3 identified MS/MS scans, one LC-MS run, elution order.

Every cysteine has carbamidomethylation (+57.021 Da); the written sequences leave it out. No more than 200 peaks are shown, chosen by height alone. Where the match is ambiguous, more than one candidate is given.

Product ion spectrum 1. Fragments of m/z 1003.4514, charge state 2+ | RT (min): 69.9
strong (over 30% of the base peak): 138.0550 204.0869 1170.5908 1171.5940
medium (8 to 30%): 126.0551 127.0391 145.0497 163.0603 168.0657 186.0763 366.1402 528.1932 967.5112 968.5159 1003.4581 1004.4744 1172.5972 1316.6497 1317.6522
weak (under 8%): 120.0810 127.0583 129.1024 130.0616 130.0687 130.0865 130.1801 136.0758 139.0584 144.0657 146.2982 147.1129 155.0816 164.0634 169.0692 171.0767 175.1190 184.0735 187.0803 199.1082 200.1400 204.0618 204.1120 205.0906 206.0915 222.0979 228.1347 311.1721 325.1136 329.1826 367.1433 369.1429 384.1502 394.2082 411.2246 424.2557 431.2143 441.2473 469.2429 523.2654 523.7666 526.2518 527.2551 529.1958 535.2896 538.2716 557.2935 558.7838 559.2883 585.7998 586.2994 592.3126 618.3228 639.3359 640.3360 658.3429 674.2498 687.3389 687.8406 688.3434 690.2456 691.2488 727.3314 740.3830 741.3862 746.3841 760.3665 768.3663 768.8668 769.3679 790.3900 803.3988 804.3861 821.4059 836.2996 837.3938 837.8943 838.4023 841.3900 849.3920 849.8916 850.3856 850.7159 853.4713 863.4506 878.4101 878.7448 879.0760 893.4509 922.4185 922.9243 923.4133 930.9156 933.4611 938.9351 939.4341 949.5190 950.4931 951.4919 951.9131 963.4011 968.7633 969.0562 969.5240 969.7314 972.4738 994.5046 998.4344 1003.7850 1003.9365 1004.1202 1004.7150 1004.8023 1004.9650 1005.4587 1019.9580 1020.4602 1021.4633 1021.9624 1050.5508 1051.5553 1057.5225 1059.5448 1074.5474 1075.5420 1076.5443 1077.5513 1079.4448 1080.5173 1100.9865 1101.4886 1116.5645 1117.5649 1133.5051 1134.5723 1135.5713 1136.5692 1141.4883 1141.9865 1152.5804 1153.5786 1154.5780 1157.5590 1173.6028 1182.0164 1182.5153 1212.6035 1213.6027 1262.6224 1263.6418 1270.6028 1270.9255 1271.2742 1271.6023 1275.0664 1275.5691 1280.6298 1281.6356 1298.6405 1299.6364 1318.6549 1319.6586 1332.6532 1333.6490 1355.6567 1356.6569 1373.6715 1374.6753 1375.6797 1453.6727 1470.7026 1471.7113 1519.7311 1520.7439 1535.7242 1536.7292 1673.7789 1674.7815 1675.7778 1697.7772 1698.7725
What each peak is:
129.1024 y1-H2O+
136.0758 immonium Y
138.0550 HexNAc fragment oxonium
139.0584 HexNAc fragment oxonium M+1
144.0657 HexNAc fragment oxonium
147.1129 y1+
168.0657 HexNAc-2H2O oxonium
169.0692 HexNAc-2H2O oxonium M+1
186.0763 HexNAc-H2O oxonium
187.0803 HexNAc-H2O oxonium M+1
200.1400 a2+
204.0869 HexNAc oxonium
205.0906 HexNAc oxonium M+1
206.0915 HexNAc oxonium M+2
228.1347 b2+
366.1402 HexHexNAc oxonium
367.1433 HexHexNAc oxonium M+1
411.2246 y3+
424.2557 b4-H2O+
431.2143 TIDT internal
526.2518 y4+
527.2551 y4+ M+1
528.1932 Hex2HexNAc oxonium
529.1958 Hex2HexNAc oxonium M+1
585.7998 Y1++
586.2994 Y1++ M+1
639.3359 y5+
640.3360 y5+ M+1
687.3389 Y2++
687.8406 Y2++ M+1
688.3434 Y2++ M+2
740.3830 y6+
741.3862 y6+ M+1
768.3663 Y3++
768.8668 Y3++ M+1
769.3679 Y3++ M+2
849.3920 Y4++
849.8916 Y4++ M+1
850.3856 Y4++ M+2
967.5112 Y0+
968.5159 Y0+ M+1
969.5240 Y0+ M+2
1170.5908 Y1+
1171.5940 Y1+ M+1
1172.5972 Y1+ M+2
1173.6028 Y1+ M+3
1316.6497 Y1+Fuc+
1317.6522 Y1+Fuc+ M+1
1318.6549 Y1+Fuc+ M+2
1319.6586 Y1+Fuc+ M+3
1373.6715 Y2+
1374.6753 Y2+ M+1
1375.6797 Y2+ M+2
1519.7311 Y2+Fuc+
1520.7439 Y2+Fuc+ M+1
1697.7772 Y4+
1698.7725 Y4+ M+1
Best candidate: N[Glycan:HexNAc2Hex3Fuc1]ITIDTYK (probable, 90%)
PTMs: an N-glycan of composition HexNAc2Hex3Fuc1 on N1
Theoretical neutral mass: 2004.8773 Da
Share of listed intensity explained: 66%
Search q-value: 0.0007

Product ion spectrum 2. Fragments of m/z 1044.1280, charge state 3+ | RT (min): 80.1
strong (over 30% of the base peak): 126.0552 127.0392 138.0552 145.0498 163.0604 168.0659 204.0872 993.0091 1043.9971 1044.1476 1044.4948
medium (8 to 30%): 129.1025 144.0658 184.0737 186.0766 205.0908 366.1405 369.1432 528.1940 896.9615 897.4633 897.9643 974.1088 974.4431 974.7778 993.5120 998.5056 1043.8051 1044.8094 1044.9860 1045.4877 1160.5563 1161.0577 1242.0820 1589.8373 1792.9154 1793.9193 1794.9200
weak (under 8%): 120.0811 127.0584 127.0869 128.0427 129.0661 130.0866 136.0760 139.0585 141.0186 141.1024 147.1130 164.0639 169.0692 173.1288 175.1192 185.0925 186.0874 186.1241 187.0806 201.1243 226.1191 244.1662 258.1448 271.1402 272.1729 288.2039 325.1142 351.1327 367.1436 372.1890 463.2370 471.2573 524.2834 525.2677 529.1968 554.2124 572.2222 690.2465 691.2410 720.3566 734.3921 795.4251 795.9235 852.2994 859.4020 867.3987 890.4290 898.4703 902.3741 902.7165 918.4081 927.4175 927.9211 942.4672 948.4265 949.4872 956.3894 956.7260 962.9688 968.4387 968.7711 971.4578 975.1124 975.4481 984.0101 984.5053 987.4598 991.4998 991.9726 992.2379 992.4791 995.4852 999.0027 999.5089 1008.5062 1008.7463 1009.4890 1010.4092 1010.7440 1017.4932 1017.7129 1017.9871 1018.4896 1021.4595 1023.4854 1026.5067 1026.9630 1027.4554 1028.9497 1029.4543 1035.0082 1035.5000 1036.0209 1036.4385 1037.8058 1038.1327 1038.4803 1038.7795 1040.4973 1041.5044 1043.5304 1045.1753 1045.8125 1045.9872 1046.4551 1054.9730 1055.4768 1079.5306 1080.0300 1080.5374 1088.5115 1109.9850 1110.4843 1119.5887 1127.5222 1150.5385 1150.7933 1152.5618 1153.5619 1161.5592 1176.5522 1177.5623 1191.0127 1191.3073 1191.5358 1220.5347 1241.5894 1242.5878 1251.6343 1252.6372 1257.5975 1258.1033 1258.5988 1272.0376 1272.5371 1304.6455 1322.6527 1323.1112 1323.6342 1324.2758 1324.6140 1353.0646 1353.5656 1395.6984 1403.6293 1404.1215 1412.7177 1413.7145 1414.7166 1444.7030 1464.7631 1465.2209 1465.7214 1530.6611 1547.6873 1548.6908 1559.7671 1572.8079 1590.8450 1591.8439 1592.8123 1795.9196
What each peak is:
129.1025 y1-H2O+
130.0866 y1-NH3+
138.0552 HexNAc fragment oxonium
139.0585 HexNAc fragment oxonium M+1
144.0658 HexNAc fragment oxonium
147.1130 y1+
168.0659 HexNAc-2H2O oxonium
169.0692 HexNAc-2H2O oxonium M+1
173.1288 a2+
186.0766 HexNAc-H2O oxonium
187.0806 HexNAc-H2O oxonium M+1
201.1243 b2+
204.0872 HexNAc oxonium
205.0908 HexNAc oxonium M+1
258.1448 b3+
271.1402 VGN internal
366.1405 HexHexNAc oxonium
367.1436 HexHexNAc oxonium M+1
372.1890 b4+
471.2573 b5+
525.2677 b6-NH3+
528.1940 Hex2HexNAc oxonium
529.1968 Hex2HexNAc oxonium M+1
734.3921 y7+
795.4251 Y0++
795.9235 Y0++ M+1
896.9615 Y1++
897.4633 Y1++ M+1
897.9643 Y1++ M+2
898.4703 Y1++ M+3
949.4872 y9+
998.5056 Y2++
999.0027 Y2++ M+1
999.5089 Y2++ M+2
1079.5306 Y3++
1080.0300 Y3++ M+1
1080.5374 Y3++ M+2
1119.5887 y11+
1160.5563 Y4++
1161.0577 Y4++ M+1
1161.5592 Y4++ M+2
1241.5894 Y5++
1242.0820 Y5++ M+1
1242.5878 Y5++ M+2
1589.8373 Y0+
1590.8450 Y0+ M+1
1591.8439 Y0+ M+2
1792.9154 Y1+
1793.9193 Y1+ M+1
1794.9200 Y1+ M+2
1795.9196 Y1+ M+3
Best candidate: TVGNVAVTN[Glycan:HexNAc2Hex7]GTLCGVK (probable, 90%)
PTMs: an N-glycan of composition HexNAc2Hex7 on N9
Theoretical neutral mass: 3129.3528 Da
Share of listed intensity explained: 38%
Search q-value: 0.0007

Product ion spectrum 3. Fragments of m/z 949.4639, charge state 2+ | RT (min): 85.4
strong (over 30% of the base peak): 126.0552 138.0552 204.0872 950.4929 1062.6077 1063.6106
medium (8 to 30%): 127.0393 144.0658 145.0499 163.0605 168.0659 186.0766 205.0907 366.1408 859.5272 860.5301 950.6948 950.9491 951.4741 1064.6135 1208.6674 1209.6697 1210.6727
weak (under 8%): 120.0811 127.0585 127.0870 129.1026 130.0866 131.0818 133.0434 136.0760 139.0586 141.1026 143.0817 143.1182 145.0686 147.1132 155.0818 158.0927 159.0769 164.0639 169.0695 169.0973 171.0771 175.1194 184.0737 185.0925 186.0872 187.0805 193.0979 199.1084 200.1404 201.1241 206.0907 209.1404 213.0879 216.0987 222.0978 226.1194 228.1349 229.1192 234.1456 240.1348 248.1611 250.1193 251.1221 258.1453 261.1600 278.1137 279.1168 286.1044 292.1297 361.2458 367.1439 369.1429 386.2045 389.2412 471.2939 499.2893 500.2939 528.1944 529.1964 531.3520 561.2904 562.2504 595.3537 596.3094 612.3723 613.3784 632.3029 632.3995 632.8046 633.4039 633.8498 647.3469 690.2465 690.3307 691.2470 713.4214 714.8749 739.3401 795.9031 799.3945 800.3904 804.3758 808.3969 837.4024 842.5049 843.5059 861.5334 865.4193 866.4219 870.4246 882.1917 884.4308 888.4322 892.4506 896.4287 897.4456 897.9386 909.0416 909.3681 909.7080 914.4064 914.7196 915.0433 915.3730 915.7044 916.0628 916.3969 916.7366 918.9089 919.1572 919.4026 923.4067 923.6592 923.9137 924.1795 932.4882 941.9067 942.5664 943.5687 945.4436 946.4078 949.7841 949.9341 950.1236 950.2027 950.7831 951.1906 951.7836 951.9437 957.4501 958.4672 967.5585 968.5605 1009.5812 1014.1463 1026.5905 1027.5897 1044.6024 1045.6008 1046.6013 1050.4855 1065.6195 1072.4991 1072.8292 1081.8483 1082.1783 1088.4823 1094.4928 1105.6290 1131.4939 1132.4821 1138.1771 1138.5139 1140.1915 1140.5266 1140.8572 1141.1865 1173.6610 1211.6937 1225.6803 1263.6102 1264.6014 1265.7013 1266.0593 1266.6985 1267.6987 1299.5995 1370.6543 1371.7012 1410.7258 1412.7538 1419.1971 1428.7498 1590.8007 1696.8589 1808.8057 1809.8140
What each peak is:
129.1026 y1-H2O+
130.0866 y1-NH3+
131.0818 TG-CO internal
138.0552 HexNAc fragment oxonium
139.0586 HexNAc fragment oxonium M+1
144.0658 HexNAc fragment oxonium
145.0686 HexNAc fragment oxonium M+1
147.1132 y1+
159.0769 TG internal
168.0659 HexNAc-2H2O oxonium
169.0695 HexNAc-2H2O oxonium M+1
186.0766 HexNAc-H2O oxonium
187.0805 HexNAc-H2O oxonium M+1
200.1404 a2+
204.0872 HexNAc oxonium
205.0907 HexNAc oxonium M+1
228.1349 b2+
361.2458 y3+
366.1408 HexHexNAc oxonium
367.1439 HexHexNAc oxonium M+1
471.2939 a5+
499.2893 b5+
500.2939 b5+ M+1
528.1944 Hex2HexNAc oxonium
529.1964 Hex2HexNAc oxonium M+1
531.3520 y5+
612.3723 b6+
613.3784 b6+ M+1
632.3995 y6+
633.4039 y6+ M+1
859.5272 Y0+
860.5301 Y0+ M+1
861.5334 Y0+ M+2
1062.6077 Y1+
1208.6674 Y1+Fuc+
Best candidate: NITGILTK with an N-glycan of about 1038 Da, composition not settled (probable, 90%)

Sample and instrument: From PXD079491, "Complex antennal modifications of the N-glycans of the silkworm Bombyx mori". Species of origin: Bombyx mori. The sample: extract: HILIC glycopeptide enrichment, trypsin in-solution digest. The protease here was trypsin. The mass spectrometer used was Q Exactive HF, with HCD as the fragmentation method.